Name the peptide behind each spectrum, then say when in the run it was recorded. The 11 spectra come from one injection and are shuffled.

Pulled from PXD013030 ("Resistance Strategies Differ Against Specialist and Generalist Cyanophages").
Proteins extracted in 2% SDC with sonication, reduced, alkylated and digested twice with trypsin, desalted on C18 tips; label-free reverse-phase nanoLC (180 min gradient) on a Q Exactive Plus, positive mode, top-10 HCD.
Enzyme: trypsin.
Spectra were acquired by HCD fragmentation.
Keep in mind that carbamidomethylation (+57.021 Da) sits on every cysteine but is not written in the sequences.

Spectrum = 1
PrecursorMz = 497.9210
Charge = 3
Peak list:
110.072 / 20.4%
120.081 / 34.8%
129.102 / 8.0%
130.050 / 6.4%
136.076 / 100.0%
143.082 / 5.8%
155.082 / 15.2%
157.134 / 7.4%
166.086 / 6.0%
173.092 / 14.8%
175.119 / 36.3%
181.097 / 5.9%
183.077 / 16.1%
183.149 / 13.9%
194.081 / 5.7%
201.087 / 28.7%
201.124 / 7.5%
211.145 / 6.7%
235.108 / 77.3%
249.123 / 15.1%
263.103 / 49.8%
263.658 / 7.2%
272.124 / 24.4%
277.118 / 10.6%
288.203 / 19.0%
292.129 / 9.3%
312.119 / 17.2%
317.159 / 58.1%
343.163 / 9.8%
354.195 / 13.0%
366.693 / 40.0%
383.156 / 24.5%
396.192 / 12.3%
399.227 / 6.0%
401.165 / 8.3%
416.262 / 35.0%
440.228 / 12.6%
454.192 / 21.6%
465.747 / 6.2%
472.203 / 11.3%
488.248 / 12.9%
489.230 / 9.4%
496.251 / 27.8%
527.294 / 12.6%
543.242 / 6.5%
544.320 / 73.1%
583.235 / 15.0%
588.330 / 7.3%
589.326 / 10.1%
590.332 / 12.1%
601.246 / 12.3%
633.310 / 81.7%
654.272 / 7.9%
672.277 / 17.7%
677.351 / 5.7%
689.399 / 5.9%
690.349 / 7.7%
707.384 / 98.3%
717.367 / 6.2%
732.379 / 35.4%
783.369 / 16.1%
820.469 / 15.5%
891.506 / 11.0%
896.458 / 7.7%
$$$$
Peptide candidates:
#1 EAEAAEALYQQIR (confident)
Matched peaks: imm. Y (136.076), y5 (707.384), y4 (544.320), y1 (175.119), y3 (416.262), b2 (201.087), b4-H2O (383.156), internal-AEA (272.124), b5-H2O (454.192), y2 (288.203), b7 (672.277), b3-H2O (312.119), b2-H2O (183.077), y6 (820.469), b6-H2O (583.235), a2 (173.092), y5++ (354.195), y4-NH3 (527.294), b6 (601.246), b5 (472.203), y7 (891.506), internal-AEAA (343.163), internal-YQ (292.129), b4 (401.165), b7-H2O (654.272), internal-AA (143.082)
Eluted at 145.7 min

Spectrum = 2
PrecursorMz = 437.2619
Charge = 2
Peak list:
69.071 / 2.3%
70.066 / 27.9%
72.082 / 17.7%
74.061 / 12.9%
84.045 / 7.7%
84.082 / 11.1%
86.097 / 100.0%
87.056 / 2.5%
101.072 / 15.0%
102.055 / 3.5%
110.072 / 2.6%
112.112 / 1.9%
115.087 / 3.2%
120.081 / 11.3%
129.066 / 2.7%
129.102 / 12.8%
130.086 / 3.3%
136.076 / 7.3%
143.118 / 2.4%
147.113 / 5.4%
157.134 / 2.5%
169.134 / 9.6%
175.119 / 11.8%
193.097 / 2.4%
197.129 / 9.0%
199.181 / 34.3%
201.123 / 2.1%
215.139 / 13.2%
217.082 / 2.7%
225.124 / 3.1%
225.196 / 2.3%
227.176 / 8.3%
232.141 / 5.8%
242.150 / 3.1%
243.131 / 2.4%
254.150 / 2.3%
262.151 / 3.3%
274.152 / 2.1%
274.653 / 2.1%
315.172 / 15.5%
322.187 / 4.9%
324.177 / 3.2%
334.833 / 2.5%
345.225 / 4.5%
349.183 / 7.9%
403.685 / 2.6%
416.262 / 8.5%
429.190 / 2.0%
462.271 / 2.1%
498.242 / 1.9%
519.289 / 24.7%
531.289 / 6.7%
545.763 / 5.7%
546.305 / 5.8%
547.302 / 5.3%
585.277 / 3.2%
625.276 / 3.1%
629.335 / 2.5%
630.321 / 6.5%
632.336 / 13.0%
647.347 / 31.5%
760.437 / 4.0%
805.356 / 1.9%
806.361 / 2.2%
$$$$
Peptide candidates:
#1 LLQGLSSR (confident)
Matched peaks: imm. L/I (86.097), a2 (199.181), y6 (647.347), y5 (519.289), y6-H2O++ (315.172), imm. Q (101.072), y1 (175.119), b2 (227.176), y3 (349.183), imm. Q-NH3 (84.045), y6-NH3 (630.321), y7 (760.437), y2 (262.151), y6++ (324.177), internal-LQ (242.150), y6-H2O (629.335), internal-LS (201.123), y4 (462.271)
Eluted at 87.1 min

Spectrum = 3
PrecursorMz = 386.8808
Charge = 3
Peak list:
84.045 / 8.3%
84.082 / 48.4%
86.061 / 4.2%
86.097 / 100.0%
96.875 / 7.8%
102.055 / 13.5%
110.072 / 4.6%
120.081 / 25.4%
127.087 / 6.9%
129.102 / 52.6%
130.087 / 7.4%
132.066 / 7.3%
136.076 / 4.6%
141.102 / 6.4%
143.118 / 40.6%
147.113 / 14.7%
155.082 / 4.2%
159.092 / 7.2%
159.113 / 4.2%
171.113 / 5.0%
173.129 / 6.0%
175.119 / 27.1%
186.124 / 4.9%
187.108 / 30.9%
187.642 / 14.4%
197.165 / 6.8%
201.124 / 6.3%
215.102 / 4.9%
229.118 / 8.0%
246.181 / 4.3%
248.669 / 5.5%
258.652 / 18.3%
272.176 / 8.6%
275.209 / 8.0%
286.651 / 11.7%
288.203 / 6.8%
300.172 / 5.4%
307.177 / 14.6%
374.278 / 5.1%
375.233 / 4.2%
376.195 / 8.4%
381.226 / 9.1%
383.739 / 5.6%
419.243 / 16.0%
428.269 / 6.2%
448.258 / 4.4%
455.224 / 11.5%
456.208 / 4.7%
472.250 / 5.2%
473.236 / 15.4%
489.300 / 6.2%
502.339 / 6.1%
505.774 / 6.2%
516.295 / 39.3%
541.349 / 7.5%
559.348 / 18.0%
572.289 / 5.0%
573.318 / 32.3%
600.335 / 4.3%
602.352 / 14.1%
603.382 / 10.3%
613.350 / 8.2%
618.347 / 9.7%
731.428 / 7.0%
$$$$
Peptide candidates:
#1 KENTLGPMLR (confident)
Matched peaks: imm. L/I (86.097), imm. K-NH3 (84.082), y4 (516.295), y5 (573.318), y1 (175.119), y4++ (258.652), y3 (419.243), b4 (473.236), imm. E (102.055), b4-H2O (455.224), imm. E-H2O (84.045), y2 (288.203), b4-NH3 (456.208)
Eluted at 86.3 min

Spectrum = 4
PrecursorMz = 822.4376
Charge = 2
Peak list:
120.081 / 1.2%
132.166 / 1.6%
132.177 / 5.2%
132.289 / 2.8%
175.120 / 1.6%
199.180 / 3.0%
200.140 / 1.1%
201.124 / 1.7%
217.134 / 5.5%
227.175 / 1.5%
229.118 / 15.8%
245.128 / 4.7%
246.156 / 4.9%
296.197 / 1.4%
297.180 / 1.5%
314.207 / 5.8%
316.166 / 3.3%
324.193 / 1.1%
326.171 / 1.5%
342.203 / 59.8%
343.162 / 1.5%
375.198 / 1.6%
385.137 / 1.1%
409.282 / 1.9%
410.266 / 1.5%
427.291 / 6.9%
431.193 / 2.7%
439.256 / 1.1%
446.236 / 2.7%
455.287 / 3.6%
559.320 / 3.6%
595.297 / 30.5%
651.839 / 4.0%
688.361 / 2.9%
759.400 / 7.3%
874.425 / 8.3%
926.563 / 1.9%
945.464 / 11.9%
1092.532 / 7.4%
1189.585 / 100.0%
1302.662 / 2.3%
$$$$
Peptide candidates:
#1 LDLLPFADAELAEAR (confident)
Matched peaks: y11 (1189.585), b3 (342.203), y11++ (595.297), b2 (229.118), y9 (945.464), y8 (874.425), y10 (1092.532), y7 (759.400), a4 (427.291), a3 (314.207), internal-PF-CO (217.134), y2 (246.156), internal-PF (245.128), y12++ (651.839), y5 (559.320), b4 (455.287), internal-PFA (316.166), internal-LL-CO (199.180), y6 (688.361), y4 (446.236), internal-PFAD (431.193), y12 (1302.662), a2 (201.124), y1 (175.120), y3 (375.198), internal-LL (227.175), imm. F (120.081), b3-H2O (324.193), internal-DLLP (439.256)
Eluted at 218.3 min

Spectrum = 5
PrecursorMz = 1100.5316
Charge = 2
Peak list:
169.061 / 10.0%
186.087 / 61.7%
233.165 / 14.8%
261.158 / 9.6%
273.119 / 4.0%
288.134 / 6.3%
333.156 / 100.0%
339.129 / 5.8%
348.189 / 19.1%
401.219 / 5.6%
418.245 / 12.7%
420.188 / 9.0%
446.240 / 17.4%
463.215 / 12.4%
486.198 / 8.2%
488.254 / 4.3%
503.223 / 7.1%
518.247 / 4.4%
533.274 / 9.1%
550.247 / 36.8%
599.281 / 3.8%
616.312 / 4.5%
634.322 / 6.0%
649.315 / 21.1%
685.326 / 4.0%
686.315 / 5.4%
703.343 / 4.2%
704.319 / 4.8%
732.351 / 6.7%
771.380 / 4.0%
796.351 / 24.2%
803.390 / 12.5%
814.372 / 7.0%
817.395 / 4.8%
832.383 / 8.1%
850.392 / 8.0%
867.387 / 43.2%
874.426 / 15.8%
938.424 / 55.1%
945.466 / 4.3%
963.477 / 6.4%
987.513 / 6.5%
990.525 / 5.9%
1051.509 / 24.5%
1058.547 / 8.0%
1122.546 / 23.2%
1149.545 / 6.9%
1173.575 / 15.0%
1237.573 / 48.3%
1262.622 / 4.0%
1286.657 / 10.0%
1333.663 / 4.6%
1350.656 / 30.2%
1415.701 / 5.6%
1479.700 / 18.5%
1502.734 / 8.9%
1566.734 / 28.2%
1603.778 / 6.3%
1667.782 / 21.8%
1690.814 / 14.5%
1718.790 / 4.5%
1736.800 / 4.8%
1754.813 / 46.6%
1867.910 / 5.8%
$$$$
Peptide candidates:
#1 GQFISTSEIDALAAM(+15.99)VSDSNK (confident)
Matched peaks: b3 (333.156), b2 (186.087), y9 (938.424), y12 (1237.573), y17 (1754.813), y8 (867.387), y5 (550.247), y13 (1350.656), y15 (1566.734), y10 (1051.509), y7 (796.351), y11 (1122.546), y16 (1667.782), y6 (649.315), y3 (348.189), y14 (1479.700), b4 (446.240), y9-CH4SO (874.426), y12-CH4SO (1173.575), y17-CH4SO (1690.814), a4 (418.245), y8-CH4SO (803.390), y4 (463.215), y13-CH4SO (1286.657), b2-NH3 (169.061), y2 (261.158), b5 (533.274), y15-CH4SO (1502.734), b8-H2O (832.383), b8 (850.392), y11-CH4SO (1058.547), b11 (1149.545), y7-CH4SO (732.351), y10-CH4SO (987.513), b9 (963.477), y16-CH4SO (1603.778), b6 (634.322), y18 (1867.910), y14-CH4SO (1415.701), b7-NH3 (704.319), y17-H2O (1736.800), b13 (1333.663), b6-H2O (616.312), b9-H2O (945.466), b7-H2O (703.343), b12 (1262.622)
Eluted at 212.4 min

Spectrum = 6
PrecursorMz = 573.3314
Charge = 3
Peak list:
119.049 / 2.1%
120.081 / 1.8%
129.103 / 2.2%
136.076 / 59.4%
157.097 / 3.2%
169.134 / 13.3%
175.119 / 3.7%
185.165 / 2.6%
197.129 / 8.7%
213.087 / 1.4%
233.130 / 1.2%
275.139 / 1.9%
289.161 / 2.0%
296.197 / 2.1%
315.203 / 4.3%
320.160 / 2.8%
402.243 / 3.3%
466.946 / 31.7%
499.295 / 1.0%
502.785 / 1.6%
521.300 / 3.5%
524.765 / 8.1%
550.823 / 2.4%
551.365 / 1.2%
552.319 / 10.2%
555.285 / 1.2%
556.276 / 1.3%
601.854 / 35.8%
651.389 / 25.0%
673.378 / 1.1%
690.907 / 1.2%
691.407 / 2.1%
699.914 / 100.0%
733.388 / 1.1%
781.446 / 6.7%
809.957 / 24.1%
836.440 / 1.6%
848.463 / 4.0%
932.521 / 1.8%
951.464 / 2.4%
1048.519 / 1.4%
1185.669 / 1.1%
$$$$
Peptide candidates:
#1 VGYPVVVRPSYVLGGR (confident)
Matched peaks: y13++ (699.914), imm. Y (136.076), y11++ (601.854), y13+++ (466.946), y12++ (651.389), y15++ (809.957), internal-PV-CO (169.134), y10++ (552.319), internal-PV (197.129), y14++ (781.446), y8 (848.463), y1 (175.119), y14+++ (521.300), y4 (402.243), b2 (157.097), b3 (320.160), a2 (129.103), y13-NH3++ (691.407), internal-PVV (296.197), y3 (289.161), y9++ (502.785), internal-PVVVR (551.365), y13-H2O++ (690.907), y11-NH3 (1185.669)
Eluted at 151.1 min

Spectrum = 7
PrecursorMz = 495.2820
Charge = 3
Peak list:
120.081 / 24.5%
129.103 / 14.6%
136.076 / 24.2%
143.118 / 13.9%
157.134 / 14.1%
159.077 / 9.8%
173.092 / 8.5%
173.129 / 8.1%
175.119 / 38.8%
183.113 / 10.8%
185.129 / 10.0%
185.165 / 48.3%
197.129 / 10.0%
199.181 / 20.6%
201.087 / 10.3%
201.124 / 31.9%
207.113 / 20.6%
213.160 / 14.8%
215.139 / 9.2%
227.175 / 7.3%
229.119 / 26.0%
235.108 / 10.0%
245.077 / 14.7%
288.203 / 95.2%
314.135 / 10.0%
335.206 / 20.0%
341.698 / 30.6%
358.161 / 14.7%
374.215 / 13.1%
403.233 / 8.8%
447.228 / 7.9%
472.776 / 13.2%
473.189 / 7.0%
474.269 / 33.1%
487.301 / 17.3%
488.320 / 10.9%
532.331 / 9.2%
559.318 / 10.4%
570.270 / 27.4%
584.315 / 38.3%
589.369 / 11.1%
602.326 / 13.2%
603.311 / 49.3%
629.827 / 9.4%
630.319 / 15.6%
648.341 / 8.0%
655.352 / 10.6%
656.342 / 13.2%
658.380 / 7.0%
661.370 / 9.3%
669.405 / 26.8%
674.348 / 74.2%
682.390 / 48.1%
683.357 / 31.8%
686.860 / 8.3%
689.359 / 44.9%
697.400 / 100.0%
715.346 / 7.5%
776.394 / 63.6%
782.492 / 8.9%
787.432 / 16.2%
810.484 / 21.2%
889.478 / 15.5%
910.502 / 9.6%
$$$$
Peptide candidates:
#1 GREALGLLAEADLR (confident)
Matched peaks: b7 (697.400), y2 (288.203), y6 (674.348), y5 (603.311), y1 (175.119), b6 (584.315), y4 (474.269), a7 (669.405), b8 (810.484), y7 (787.432), y6-H2O (656.342), a8 (782.492), y3 (403.233)
Eluted at 156.1 min

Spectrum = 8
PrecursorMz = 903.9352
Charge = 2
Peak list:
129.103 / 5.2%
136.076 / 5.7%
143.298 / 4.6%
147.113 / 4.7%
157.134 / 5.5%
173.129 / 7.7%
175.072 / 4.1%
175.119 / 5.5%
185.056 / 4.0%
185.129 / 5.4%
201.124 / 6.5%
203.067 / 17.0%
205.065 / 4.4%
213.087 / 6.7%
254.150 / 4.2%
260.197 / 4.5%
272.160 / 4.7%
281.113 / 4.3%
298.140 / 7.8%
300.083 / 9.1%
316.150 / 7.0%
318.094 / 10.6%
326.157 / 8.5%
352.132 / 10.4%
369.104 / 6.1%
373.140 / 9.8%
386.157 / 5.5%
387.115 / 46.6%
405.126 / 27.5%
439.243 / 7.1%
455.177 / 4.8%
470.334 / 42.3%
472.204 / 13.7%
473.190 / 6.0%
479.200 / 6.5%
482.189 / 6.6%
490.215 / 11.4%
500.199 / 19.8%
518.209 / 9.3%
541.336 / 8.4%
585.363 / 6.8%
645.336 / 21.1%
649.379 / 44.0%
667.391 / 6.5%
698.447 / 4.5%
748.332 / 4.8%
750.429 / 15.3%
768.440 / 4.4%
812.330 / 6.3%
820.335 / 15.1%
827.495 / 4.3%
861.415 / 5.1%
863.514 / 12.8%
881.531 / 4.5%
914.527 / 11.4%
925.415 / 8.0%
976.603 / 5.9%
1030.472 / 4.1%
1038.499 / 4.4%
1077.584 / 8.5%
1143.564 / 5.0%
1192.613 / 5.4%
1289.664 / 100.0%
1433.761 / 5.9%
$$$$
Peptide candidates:
#1 DSDSLPDYSELDPLLK (confident)
Matched peaks: y11 (1289.664), b4-H2O (387.115), y4 (470.334), b4 (405.126), y11++ (645.336), b5-H2O (500.199), b2 (203.067), a5 (490.215), y8 (914.527), b3 (318.094), b5 (518.209), b3-H2O (300.083), y9 (1077.584), internal-DSL-H2O (298.140), internal-SL-CO (173.129), internal-DSL (316.150), y5 (585.363), internal-PD (213.087), internal-SL (201.124), imm. Y (136.076), y10 (1192.613), y1-H2O (129.103), y1 (147.113), y6 (698.447), y2 (260.197), y7 (827.495), a2 (175.072), b2-H2O (185.056)
Eluted at 202.2 min

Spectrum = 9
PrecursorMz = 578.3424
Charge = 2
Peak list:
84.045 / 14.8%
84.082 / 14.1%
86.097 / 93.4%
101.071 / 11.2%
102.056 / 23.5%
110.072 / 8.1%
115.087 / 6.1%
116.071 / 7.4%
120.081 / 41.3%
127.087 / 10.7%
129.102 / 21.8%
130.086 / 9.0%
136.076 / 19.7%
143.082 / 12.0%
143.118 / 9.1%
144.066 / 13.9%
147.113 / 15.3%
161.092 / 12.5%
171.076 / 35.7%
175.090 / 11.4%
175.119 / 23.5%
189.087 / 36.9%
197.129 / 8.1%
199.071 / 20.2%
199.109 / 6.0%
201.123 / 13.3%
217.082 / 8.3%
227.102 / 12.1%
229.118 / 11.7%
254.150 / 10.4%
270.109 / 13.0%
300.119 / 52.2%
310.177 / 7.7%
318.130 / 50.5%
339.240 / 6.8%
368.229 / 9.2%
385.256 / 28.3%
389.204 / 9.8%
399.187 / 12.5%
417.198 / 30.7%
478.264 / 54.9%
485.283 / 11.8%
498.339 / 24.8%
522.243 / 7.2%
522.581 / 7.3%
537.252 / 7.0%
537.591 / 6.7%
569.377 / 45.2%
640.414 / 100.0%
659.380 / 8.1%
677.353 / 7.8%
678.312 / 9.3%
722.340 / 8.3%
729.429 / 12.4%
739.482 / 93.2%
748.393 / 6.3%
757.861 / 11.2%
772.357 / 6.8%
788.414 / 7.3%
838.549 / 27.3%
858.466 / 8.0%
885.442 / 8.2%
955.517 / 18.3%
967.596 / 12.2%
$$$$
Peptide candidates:
#1 STEVVAALPLR (confident)
Matched peaks: y6 (640.414), imm. L/I (86.097), y7 (739.482), b3-H2O (300.119), b3 (318.130), y5 (569.377), b2 (189.087), b2-H2O (171.076), b4 (417.198), y3 (385.256), y8 (838.549), y4 (498.339), y1 (175.119), imm. E (102.056), imm. E-H2O (84.045), internal-EV-CO (201.123), a2 (161.092), b4-H2O (399.187), y9 (967.596), internal-AA (143.082), internal-EV (229.118), a4 (389.204), y3-NH3 (368.229), internal-AA-CO (115.087)
Eluted at 137.0 min

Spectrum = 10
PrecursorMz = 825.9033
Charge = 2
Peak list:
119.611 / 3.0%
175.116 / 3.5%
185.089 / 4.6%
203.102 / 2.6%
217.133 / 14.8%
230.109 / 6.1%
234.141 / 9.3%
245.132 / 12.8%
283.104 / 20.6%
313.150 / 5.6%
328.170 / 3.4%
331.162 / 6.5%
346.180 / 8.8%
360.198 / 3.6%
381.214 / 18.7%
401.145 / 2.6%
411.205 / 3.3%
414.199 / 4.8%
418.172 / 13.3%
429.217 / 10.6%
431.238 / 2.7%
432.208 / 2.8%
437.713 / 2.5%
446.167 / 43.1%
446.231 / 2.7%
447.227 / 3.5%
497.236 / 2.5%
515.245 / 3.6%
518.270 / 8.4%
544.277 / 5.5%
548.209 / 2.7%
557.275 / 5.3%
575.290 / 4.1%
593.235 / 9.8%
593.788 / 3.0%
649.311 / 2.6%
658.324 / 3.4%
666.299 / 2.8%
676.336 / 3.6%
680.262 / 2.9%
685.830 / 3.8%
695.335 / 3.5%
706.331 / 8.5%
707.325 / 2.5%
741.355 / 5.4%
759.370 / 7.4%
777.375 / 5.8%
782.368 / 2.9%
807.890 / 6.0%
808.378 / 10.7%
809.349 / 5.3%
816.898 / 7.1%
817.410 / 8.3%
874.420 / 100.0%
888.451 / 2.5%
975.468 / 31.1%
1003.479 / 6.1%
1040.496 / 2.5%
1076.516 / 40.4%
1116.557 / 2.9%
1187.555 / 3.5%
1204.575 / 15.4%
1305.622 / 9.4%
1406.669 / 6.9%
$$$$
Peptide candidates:
#1 MLTTQTTPAGMSAANR (confident)
Matched peaks: y11 (1076.516), y10 (975.468), y12 (1204.575), b2 (245.132), b4-H2O (429.217), y13 (1305.622), b3 (346.180), y7 (706.331), y5 (518.270), b7-H2O (759.370), prec-H2O++ (816.898), y14 (1406.669), internal-TTQ (331.162), b7 (777.375), internal-TTQ-H2O (313.150), b5-H2O (557.275), b5 (575.290), b6 (676.336), y3 (360.198), b4 (447.227), y12-NH3 (1187.555), b6-H2O (658.324), b3-H2O (328.170), y12-H2O++ (593.788), internal-TTQT (432.208), y4 (431.238), internal-TT (203.102), y6 (649.311), y9++ (437.713)
Eluted at 99.3 min

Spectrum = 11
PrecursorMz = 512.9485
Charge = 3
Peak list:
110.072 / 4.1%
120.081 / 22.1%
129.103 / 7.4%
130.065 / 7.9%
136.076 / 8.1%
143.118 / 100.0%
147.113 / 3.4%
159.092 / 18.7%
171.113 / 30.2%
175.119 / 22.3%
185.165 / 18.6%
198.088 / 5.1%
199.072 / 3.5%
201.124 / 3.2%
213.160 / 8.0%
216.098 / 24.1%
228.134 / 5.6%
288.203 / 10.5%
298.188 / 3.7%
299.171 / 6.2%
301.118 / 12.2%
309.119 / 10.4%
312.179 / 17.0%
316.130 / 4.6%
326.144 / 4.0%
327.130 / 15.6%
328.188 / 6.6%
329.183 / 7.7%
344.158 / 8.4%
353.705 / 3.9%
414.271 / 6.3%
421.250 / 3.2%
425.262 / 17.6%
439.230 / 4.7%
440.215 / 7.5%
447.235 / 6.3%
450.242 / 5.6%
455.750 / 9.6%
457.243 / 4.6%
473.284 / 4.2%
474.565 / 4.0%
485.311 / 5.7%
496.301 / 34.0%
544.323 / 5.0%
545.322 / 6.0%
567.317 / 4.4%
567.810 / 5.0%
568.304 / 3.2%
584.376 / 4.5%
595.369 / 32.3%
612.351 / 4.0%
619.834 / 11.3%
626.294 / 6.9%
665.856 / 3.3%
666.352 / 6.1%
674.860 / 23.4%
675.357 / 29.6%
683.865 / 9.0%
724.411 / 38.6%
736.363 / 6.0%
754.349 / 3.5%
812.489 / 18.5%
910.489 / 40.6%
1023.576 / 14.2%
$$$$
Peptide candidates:
#1 AVQSQLWEVAIHR (confident)
Matched peaks: a2 (143.118), y7 (910.489), y6 (724.411), y4 (496.301), y5 (595.369), b2 (171.113), y11-NH3++ (675.357), internal-QS (216.098), y11-H2O++ (674.860), y1 (175.119), imm. W (159.092), y3 (425.262), y2 (312.179), y8 (1023.576), y10++ (619.834), y7++ (455.750), y11++ (683.865), internal-QSQ (344.158), internal-SQL (329.183), y7-NH3++ (447.235), b3 (299.171), internal-VQ (228.134), internal-QS-H2O (198.088), y9-NH3++ (567.810), internal-WE (316.130), internal-QSQL (457.243), y9-H2O++ (567.317), imm. H (110.072), internal-QSQ-H2O (326.144), y6-H2O++ (353.705), y5++ (298.188)
Eluted at 151.0 min